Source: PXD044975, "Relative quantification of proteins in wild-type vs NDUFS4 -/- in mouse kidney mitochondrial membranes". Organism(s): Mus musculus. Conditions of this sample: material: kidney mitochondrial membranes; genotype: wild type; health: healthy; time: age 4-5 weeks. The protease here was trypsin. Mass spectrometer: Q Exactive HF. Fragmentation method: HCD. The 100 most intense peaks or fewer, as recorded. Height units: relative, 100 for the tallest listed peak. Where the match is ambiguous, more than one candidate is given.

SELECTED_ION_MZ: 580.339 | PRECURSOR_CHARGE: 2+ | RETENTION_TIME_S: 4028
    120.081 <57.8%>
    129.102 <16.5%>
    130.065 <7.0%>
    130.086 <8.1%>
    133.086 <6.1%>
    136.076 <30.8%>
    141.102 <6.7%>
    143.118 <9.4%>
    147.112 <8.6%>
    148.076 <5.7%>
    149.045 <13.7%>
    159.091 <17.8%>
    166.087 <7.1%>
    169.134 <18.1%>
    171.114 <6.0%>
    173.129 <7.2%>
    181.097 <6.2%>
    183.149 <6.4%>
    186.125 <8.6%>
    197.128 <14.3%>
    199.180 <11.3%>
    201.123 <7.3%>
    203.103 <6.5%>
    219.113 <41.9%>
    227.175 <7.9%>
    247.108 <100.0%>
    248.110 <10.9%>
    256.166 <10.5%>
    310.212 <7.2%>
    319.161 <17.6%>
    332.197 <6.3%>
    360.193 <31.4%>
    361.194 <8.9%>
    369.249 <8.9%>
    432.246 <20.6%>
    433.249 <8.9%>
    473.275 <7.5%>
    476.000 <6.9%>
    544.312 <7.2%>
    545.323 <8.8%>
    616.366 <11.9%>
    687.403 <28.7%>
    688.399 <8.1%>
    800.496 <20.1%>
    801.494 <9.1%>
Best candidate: [Delta:H(2)C(2)]-YGLLAAILGDK (confidence 0.85)
Calculated mass: 1158.6649 Da
Cleavages seen: 7 of 10
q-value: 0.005
Source protein: NADH dehydrogenase [ubiquinone] 1 alpha subcomplex subunit 10, mitochondrial (Ndufa10, Q99LC3)
Location: 38-48
Neutral mass: 1158.663 Da
Order taken from the database: Y1-G2, A6-I7, G9-D10
Peaks accounted for:
ion	m/z
y1 +K	147.112
y3 +GD	319.161
y4 +L	432.246
y6 +AI	616.366
y7 +A	687.403
b2 +[Delta:H(2)C(2)]-YG	247.108
b3 +L	360.193
b4 +L	473.275
b5 +A	544.312
y1-H2O	129.102
y1-NH3	130.086
a2	219.113
a3	332.197
int(GL-CO)	143.118
int(GL)	171.114
int(LL-CO)	199.180
int(LL)	227.175
int(LAA)	256.166
int(LLAA)	369.249
immonium Y	136.076
b2 13C	248.110
b3 13C	361.194
y4 13C	433.249